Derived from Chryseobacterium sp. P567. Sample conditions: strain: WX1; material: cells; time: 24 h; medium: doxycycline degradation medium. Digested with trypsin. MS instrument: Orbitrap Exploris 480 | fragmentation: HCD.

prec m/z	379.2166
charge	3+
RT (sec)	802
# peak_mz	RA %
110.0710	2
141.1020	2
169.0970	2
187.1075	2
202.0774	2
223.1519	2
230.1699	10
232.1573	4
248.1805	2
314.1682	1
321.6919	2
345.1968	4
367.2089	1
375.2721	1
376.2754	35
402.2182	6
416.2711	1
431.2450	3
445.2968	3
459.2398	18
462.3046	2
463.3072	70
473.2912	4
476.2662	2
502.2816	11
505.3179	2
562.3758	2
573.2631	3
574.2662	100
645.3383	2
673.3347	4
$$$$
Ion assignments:
  169.10 internal VS-H2O
  187.11 internal VS
  223.15 y_2-H2O 2+
  230.17 whole tag
  232.16 y_2 2+
  345.20 b_1
  376.28 y_1
  402.22 b_2
  431.25 a_3
  445.30 y_2-H2O
  459.24 b_3
  463.31 y_2
  562.38 y_3
  574.27 b_4
  645.34 a_5
  673.33 b_5
Possible identities:
  [TMT6plex]-DGGDVSK[TMT6plex], 0.99
Modifications: a TMT 6/10/11-plex tag on the N-terminus and a TMT 6/10/11-plex tag on K7
Molecular formula: C42[13C]8H84N10[15N]2O17
Theoretical neutral mass: 1134.6286 Da
Explained intensity: 87%
Neutral mass: 1134.628 Da
Residues the ladder does not order: none